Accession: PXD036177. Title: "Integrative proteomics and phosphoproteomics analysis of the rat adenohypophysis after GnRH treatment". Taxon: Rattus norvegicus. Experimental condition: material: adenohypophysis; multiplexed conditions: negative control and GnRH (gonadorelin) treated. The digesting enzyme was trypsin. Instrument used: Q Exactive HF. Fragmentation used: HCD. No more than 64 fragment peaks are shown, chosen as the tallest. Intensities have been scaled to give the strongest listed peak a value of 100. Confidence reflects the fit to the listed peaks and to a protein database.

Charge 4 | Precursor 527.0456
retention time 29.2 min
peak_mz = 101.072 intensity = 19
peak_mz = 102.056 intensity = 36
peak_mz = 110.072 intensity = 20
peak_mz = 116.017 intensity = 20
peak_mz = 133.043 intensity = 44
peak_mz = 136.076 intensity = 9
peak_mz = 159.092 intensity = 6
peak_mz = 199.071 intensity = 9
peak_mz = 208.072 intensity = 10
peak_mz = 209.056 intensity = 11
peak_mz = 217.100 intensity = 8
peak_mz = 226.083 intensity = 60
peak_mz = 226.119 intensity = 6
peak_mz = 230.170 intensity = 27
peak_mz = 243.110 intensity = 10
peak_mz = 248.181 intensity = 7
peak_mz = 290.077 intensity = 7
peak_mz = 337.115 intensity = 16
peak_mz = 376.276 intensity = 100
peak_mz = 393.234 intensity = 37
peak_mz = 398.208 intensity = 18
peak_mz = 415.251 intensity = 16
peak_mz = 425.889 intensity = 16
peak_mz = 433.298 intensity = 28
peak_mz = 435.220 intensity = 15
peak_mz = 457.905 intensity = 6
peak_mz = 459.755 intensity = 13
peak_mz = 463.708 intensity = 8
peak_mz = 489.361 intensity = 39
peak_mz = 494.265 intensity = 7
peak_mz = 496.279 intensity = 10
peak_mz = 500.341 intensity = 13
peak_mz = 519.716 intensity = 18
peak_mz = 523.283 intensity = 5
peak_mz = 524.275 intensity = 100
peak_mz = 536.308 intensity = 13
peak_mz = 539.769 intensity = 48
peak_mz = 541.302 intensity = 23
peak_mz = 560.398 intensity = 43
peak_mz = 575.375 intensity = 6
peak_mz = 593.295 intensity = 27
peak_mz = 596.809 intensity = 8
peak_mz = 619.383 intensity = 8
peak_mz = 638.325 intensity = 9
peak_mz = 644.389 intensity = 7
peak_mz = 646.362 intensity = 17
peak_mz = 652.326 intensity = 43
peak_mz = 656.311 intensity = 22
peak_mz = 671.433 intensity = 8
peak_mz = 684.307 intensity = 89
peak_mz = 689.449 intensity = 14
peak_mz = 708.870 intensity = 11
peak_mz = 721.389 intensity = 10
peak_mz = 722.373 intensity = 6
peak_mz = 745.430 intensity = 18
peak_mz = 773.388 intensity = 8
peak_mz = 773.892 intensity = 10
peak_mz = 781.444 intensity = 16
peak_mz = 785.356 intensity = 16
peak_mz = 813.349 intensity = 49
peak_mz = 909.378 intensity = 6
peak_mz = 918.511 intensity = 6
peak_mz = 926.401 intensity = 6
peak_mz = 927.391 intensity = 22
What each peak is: 376.276 (y_1) | 489.361 (y_2) | 560.398 (y_3) | 689.449 (y_4) | 644.389 (b_4) | 781.444 (b_5) | 918.511 (b_6) | 459.755 (b_6 2+) | 539.769 (b_7 2+) | 652.326 (b_9 2+) | 435.220 (b_9 3+) | 708.870 (b_10 2+) | 773.388 (b_11 2+) | 671.433 (y_4-H2O) | 101.072 (immonium Q) | 102.056 (immonium E) | 110.072 (immonium H) | 133.043 (immonium C(cam)) | 230.170 (whole tag) | 773.892 (b_11 2+ M+1)
Sequence: [+229.1629]-AETLHHC[+57.0215]PQLEALK[+229.1629]
Conf.: 0.99
Mods: a TMT 6/10/11-plex tag on the N-terminus, carbamidomethylation on C7 and a TMT 6/10/11-plex tag on K14; Formula: C87[13C]8H155N23[15N]2O26S; Calculated monoisotopic mass: 2104.1505 Da; Precursor mass error: +1.3 ppm; Backbone bonds with an ion: 9 of 13; Protein match: Huntingtin-associated protein 1 (Hap1, P54256); Location: 259-272; Order not shown by the fragments: A1-L4, P8-Q9